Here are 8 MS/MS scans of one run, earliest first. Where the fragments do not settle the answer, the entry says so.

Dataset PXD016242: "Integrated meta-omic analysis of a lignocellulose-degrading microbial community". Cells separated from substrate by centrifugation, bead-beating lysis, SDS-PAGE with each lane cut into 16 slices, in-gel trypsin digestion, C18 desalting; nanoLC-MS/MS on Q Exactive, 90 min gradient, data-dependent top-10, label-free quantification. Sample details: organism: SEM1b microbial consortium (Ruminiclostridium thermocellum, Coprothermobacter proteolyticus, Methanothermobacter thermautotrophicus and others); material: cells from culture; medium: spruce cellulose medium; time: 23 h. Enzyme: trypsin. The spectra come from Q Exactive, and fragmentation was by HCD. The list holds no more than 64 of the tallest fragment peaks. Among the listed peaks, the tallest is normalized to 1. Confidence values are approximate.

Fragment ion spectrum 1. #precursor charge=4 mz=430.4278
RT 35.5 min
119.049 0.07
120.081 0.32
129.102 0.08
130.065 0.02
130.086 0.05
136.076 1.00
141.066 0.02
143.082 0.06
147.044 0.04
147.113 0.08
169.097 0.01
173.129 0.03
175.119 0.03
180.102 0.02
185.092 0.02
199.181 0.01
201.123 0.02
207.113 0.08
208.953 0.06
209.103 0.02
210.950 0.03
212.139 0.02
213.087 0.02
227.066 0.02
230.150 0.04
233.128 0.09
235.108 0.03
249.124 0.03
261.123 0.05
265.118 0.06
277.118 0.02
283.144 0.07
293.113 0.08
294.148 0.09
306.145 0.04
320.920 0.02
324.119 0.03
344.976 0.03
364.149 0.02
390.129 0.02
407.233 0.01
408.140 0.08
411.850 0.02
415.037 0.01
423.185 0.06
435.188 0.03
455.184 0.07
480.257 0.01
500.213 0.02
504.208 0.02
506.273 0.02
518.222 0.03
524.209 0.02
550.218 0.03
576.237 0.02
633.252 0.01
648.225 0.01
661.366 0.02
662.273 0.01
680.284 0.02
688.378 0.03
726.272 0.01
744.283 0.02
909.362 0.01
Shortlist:
1. AAYEDPYFEDSLM(ox)K with an aluminium ion in place of three protons (+23.958 Da); the site is not settled 0.90
Organism: Acetivibrio thermocellus
Annotation: 147.113 y1; 294.148 y2; 407.233 y3; 633.252 y5; 909.362 y7; 455.184 y7^2; 143.082 b2; 306.145 b3; 435.188 b4; 550.218 b5; 129.102 y1-H2O; 130.086 y1-NH3; 230.150 y2-CH4SO; 277.118 y2-NH3; 744.283 y6-H2O; 423.185 y7-CH4SO^2; 576.237 y9-H2O^2; 173.129 int SL-CO; 185.092 int DP-CO; 201.123 int SL; 207.113 int AY-CO; 213.087 int DP; 233.128 int PY-CO; 235.108 int AY; 261.123 int PY; 265.118 int YE-CO; 293.113 int YE; 364.149 int AYE; 390.129 int YED-H2O; 408.140 int YED; 120.081 Imm-F; 136.076 Imm-Y

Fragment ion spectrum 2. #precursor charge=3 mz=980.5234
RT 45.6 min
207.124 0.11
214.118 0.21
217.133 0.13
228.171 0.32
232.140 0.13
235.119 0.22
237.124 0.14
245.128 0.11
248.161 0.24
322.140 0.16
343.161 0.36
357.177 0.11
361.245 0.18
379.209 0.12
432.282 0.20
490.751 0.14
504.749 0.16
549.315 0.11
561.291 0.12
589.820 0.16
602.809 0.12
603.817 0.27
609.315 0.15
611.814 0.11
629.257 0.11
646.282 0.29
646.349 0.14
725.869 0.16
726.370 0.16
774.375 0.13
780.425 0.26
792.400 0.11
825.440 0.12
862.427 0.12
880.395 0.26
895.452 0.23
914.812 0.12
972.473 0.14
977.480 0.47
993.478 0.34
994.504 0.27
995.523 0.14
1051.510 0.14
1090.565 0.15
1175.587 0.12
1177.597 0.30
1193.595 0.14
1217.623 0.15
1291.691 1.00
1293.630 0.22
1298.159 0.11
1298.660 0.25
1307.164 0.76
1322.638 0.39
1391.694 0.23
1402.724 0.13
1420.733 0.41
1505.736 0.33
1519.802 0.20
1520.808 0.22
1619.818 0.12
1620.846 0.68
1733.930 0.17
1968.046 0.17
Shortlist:
1. VVKPFTDANPHITVEPTVVDW(kyn)SAALTK 0.85
Elemental formula: C134H211N33O41; Explained intensity: 42%; Organism: Acetivibrio thermocellus
Annotation: 248.161 y2; 361.245 y3; 432.282 y4; 780.425 y7; 895.452 y8; 1291.691 y12; 646.349 y12^2; 1620.846 y15; 1733.930 y16; 1968.046 y18; 1307.164 y24^2; 603.817 b11^2; 1298.159 y24-H2O^2; 1298.660 y24-NH3^2; 207.124 int PH-CO; 217.133 int PF-CO; 228.171 int VK; 235.119 int PH; 245.128 int PF; 646.282 int PFTDAN

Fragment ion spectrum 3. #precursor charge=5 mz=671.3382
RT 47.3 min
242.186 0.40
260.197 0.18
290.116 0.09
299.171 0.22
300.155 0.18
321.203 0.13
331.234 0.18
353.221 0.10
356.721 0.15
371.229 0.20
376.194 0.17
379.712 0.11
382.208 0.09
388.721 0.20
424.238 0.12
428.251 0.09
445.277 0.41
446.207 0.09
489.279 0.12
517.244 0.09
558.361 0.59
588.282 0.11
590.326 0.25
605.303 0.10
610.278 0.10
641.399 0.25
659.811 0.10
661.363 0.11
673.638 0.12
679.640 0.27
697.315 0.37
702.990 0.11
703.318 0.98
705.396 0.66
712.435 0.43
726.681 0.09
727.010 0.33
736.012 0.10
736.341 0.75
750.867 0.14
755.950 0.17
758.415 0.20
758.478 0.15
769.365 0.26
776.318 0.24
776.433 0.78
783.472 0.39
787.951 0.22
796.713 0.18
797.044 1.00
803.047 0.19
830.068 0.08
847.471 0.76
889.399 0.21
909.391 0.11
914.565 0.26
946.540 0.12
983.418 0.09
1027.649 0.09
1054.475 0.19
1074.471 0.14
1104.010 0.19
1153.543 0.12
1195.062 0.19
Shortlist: unassigned

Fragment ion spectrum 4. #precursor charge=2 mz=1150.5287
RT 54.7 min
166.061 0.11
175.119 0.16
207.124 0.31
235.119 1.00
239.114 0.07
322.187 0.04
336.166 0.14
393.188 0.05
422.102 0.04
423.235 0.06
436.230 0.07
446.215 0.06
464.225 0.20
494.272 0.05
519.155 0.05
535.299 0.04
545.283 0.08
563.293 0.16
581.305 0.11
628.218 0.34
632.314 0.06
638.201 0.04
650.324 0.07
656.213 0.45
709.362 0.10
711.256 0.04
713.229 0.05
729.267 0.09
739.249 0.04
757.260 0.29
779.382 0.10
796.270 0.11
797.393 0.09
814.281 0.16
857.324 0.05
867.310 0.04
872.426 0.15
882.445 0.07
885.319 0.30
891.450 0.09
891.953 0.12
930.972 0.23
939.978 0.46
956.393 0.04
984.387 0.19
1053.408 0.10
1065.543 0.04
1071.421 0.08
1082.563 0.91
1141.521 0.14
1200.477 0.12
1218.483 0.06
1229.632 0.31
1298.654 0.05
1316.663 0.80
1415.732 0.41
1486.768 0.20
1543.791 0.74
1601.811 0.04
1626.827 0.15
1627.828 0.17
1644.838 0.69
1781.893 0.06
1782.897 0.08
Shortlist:
1. C(pyrocam)YDPHTGAVSFPIYQSATFR 0.70
Annotation: 175.119 y1; 322.187 y2; 423.235 y3; 494.272 y4; 581.305 y5; 709.362 y6; 872.426 y7; 1082.563 y9; 1229.632 y10; 1316.663 y11; 1415.732 y12; 1486.768 y13; 1543.791 y14; 1644.838 y15; 1781.893 y16; 891.450 y16^2; 939.978 y17^2; 422.102 b3; 519.155 b4; 656.213 b5; 757.260 b6; 814.281 b7; 885.319 b8; 984.387 b9; 1071.421 b10; 1218.483 b11; 563.293 y5-H2O; 1065.543 y9-NH3; 1298.654 y11-H2O; 650.324 y11-NH3^2; 1626.827 y15-H2O; 882.445 y16-H2O^2; 930.972 y17-H2O^2; 638.201 b5-H2O; 739.249 b6-H2O; 796.270 b7-H2O; 867.310 b8-H2O; 1053.408 b10-H2O; 1200.477 b11-H2O; 628.218 a5; 729.267 a6; 857.324 a8; 956.393 a9; 1141.521 p-H2O^2; 207.124 int PH-CO; 235.119 int PH; 239.114 int HT; 336.166 int PHT; 393.188 int PHTG; 464.225 int PHTGA; 891.953 y16^2 iso1; 1627.828 y15-H2O iso1; 1782.897 y16 iso1

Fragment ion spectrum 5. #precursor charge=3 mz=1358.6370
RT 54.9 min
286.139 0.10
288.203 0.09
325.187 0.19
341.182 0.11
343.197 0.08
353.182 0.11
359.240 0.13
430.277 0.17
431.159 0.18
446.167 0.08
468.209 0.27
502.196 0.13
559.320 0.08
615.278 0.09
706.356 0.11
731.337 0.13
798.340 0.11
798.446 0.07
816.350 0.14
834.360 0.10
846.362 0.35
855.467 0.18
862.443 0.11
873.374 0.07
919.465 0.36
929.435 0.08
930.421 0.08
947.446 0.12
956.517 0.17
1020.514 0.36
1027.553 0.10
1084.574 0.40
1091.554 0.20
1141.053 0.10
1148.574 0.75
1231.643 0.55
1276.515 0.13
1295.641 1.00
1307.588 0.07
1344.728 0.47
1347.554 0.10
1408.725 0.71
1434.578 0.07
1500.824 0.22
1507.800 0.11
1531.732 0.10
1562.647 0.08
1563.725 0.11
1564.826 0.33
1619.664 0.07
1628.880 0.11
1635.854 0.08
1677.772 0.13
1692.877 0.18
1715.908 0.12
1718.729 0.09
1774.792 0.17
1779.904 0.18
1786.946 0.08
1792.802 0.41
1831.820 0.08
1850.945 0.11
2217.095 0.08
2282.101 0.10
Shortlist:
1. EAGIDFVNLPDEEFDDPMGEASGAGVIFGATGGVM(ox)EAALR with an M+3 precursor 0.80
2. EAGIDFVN(deam)LPDEEFDDPMGEASGAGVIFGATGGVM(ox)EAALR with an M+2 precursor 0.05
The extra dalton could be deamidation or an isotope peak.
Organism: Thermoclostridium stercorarium
Annotation, taking the likeliest candidate: 288.203 y2; 359.240 y3; 430.277 y4; 559.320 y5; 706.356 y6; 862.443 y8; 919.465 y9; 1020.514 y10; 1091.554 y11; 1148.574 y12; 1295.641 y13; 1408.725 y14; 1507.800 y15; 1564.826 y16; 1635.854 y17; 1692.877 y18; 1779.904 y19; 1850.945 y20; 798.446 y8-CH4SO; 855.467 y9-CH4SO; 956.517 y10-CH4SO; 1027.553 y11-CH4SO; 1084.574 y12-CH4SO; 1231.643 y13-CH4SO; 1344.728 y14-CH4SO; 1500.824 y16-CH4SO; 1628.880 y18-CH4SO; 1715.908 y19-CH4SO; 1786.946 y20-CH4SO; 353.182 b4-H2O; 468.209 b5-H2O; 615.278 b6-H2O; 286.139 int GID; 325.187 int NLP

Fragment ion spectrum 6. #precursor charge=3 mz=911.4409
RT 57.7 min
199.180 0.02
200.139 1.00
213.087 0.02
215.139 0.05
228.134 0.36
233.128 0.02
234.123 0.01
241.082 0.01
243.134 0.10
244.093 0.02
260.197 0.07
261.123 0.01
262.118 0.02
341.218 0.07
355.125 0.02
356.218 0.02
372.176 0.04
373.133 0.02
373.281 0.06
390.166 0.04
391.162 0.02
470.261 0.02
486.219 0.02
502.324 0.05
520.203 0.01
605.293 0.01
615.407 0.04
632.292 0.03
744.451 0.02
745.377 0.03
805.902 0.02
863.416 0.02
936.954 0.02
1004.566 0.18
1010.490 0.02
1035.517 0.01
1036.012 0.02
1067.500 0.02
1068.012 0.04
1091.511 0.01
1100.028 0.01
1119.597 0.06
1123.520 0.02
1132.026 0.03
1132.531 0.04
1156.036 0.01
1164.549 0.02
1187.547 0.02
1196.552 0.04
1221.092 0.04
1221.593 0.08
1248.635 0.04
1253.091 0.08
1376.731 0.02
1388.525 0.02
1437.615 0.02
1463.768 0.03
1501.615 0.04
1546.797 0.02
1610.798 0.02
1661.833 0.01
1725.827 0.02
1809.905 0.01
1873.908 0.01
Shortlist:
1. (cam)-GILEENFFDM(ox)SKEDPYELELLK 0.70
Annotation: 260.197 y2; 373.281 y3; 502.324 y4; 615.407 y5; 744.451 y6; 1004.566 y8; 1119.597 y9; 1248.635 y10; 1376.731 y11; 1463.768 y12; 1610.798 y13; 805.902 y13^2; 1725.827 y14; 863.416 y14^2; 936.954 y15^2; 1010.490 y16^2; 1067.500 y17^2; 1132.026 y18^2; 1196.552 y19^2; 1253.091 y20^2; 228.134 b2; 341.218 b3; 470.261 b4; 1546.797 y13-CH4SO; 1661.833 y14-CH4SO; 1100.028 y18-CH4SO^2; 1123.520 y18-NH3^2; 1164.549 y19-CH4SO^2; 1187.547 y19-H2O^2; 1221.092 y20-CH4SO^2; 200.139 a2; 213.087 int DP; 215.139 int LE-CO; 233.128 int PY-CO; 234.123 int NF-CO; 243.134 int LE; 244.093 int EN; 261.123 int PY; 262.118 int NF; 355.125 int EEN-H2O; 356.218 int ILE; 372.176 int LEE; 373.133 int EEN; 390.166 int PYE; 391.162 int ENF; 486.219 int LEEN; 520.203 int EENF; 632.292 int PYELE; 745.377 int PYELEL; 1132.531 y18^2 iso1; 1221.593 y20-CH4SO^2 iso1

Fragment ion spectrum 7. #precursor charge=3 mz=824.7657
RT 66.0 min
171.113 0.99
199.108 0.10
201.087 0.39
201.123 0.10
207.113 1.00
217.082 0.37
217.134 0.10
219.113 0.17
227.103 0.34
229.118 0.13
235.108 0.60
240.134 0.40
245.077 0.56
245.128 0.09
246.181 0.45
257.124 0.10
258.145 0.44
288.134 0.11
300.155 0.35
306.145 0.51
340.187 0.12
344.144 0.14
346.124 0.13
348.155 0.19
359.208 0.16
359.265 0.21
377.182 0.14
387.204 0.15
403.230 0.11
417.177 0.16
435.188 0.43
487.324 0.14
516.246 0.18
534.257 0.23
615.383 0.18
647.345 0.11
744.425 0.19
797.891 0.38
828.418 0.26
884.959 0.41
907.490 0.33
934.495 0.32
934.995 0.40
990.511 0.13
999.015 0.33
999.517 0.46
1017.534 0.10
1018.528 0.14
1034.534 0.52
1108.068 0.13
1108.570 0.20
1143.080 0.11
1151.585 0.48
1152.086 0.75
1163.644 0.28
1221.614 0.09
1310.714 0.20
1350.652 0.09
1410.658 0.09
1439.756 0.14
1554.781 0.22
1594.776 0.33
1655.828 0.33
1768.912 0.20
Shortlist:
1. AVSFAEVLTDEFKQYQ(deam)QQIVK 0.95
Elemental formula: C113H174N26O36; Explained intensity: 83%; Organism: Acetivibrio thermocellus
Annotation: 246.181 y2; 359.265 y3; 487.324 y4; 615.383 y5; 744.425 y6; 907.490 y7; 1163.644 y9; 1310.714 y10; 1439.756 y11; 1554.781 y12; 1655.828 y13; 828.418 y13^2; 1768.912 y14; 884.959 y14^2; 934.495 y15^2; 999.015 y16^2; 1034.534 y17^2; 1108.068 y18^2; 1151.585 y19^2; 171.113 b2; 258.145 b3; 1018.528 y8-NH3; 647.345 y10-NH3^2; 990.511 y16-NH3^2; 1143.080 y19-NH3^2; 240.134 b3-H2O; 387.204 b4-H2O; 201.087 int AE; 201.123 int EV-CO; 207.113 int SF-CO; 217.082 int TD; 219.113 int FA; 229.118 int EV; 235.108 int SF; 245.077 int DE; 257.124 int QQ; 288.134 int SFA-H2O; 300.155 int AEV; 306.145 int SFA; 346.124 int TDE; 348.155 int FAE; 435.188 int SFAE; 934.995 y15^2 iso1; 999.517 y16^2 iso1; 1108.570 y18^2 iso1; 1152.086 y19^2 iso1

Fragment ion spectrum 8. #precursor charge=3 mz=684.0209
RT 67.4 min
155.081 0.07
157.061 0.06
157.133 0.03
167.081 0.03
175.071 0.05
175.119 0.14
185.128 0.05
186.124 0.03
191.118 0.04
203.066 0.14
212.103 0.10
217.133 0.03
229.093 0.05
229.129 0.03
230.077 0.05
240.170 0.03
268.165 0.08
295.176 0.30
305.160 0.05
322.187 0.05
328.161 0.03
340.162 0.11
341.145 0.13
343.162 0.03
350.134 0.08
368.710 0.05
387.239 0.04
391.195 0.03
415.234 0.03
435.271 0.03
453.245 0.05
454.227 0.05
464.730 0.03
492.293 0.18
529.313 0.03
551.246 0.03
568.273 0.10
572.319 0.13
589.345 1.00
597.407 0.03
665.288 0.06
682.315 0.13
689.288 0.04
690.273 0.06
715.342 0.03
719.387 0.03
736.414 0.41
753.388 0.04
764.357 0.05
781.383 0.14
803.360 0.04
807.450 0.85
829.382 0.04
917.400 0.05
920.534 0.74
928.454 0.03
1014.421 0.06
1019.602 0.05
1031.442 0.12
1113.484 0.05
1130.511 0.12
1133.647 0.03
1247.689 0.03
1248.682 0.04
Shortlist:
1. SDFPNQ(deam)INNVLAFPGIFR 0.50
2. SDFPN(deam)QINNVLAFPGIFR 0.45
The doubt is over which residue is modified.
Annotation, taking the likeliest candidate: 175.119 y1; 322.187 y2; 435.271 y3; 492.293 y4; 589.345 y5; 295.176 y5^2; 736.414 y6; 368.710 y6^2; 807.450 y7; 920.534 y8; 1019.602 y9; 1133.647 y10; 1247.689 y11; 203.066 b2; 350.134 b3; 690.273 b6; 803.360 b7; 917.400 b8; 1031.442 b9; 1130.511 b10; 305.160 y2-NH3; 572.319 y5-NH3; 719.387 y6-NH3; 1014.421 b9-NH3; 1113.484 b10-NH3; 175.071 a2; 155.081 int PG; 157.133 int LA-CO; 185.128 int LA; 212.103 int PN; 229.093 int NN; 268.165 int PGI; 328.161 int NNV; 341.145 int PNQ(deam); 415.234 int FPGI; 454.227 int PNQ(deam)I; 568.273 int PNQ(deam)IN; 682.315 int PNQ(deam)INN; 1248.682 y11 iso1